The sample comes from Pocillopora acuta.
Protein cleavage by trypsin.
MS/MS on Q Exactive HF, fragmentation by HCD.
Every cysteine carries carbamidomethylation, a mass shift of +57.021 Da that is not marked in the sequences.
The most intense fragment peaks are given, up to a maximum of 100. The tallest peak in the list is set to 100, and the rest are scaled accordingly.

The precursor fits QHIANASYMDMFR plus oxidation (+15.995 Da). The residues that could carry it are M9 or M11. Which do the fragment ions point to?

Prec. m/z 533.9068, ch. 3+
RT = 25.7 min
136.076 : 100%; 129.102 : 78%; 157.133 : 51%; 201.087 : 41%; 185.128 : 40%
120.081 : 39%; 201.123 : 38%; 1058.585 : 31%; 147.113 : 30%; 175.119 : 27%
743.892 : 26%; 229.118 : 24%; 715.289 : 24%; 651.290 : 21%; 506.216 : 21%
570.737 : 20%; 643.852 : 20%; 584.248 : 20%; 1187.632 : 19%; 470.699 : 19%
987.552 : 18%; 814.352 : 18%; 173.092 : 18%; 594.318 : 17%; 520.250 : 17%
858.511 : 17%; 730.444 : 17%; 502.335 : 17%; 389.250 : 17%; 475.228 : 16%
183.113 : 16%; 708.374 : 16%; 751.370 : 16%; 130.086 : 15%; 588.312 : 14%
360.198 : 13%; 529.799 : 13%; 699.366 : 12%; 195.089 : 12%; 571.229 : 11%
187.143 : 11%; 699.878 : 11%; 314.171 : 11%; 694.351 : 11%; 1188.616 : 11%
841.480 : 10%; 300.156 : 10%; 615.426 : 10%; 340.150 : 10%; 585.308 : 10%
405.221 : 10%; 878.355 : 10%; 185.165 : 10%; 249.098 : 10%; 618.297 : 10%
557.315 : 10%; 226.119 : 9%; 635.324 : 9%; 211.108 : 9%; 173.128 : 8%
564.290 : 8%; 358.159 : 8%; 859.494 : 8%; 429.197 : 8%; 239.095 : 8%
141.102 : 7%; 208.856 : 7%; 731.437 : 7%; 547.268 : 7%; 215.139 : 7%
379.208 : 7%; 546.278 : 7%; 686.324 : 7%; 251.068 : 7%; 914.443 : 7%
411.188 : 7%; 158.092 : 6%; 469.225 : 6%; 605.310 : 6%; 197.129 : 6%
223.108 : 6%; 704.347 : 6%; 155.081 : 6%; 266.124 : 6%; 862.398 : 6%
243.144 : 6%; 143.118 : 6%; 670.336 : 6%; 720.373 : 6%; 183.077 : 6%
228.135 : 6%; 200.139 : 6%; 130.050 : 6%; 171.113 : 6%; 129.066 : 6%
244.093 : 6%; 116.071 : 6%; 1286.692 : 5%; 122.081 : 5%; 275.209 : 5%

The site is M11, that is, QHIANASYMDM[Oxidation]FR. Evidence: y_3 at 469.225 and y_4 at 584.248. Fits M11. Does not fit M9.

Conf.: 99%
Fragment ions:
mz,ion
120.081,Imm-F
136.076,Imm-Y
158.092,y_1-NH3
175.119,y_1
249.098,b_2-NH3
266.124,b_2
379.208,b_3
405.221,y_3-CH4SO
469.225,y_3
520.250,y_4-CH4SO
546.278,b_5-H2O
547.268,b_5-NH3
564.290,b_5
584.248,y_4
618.297,b_6-NH3
635.324,b_6
651.290,y_5-CH4SO
704.347,b_7-H2O
715.289,y_5
814.352,y_6-CH4SO
878.355,y_6
Probably mixed in: IAEVEAEQDILNKK (3+, m/z 533.96): y_1 147.113, b_2 185.128, y_2 275.209, b_3 314.171, y_3 389.250, y_4 502.335, y_6 730.444, y_8 987.552, y_9 1058.585, y_10 1187.632, y_11 1286.692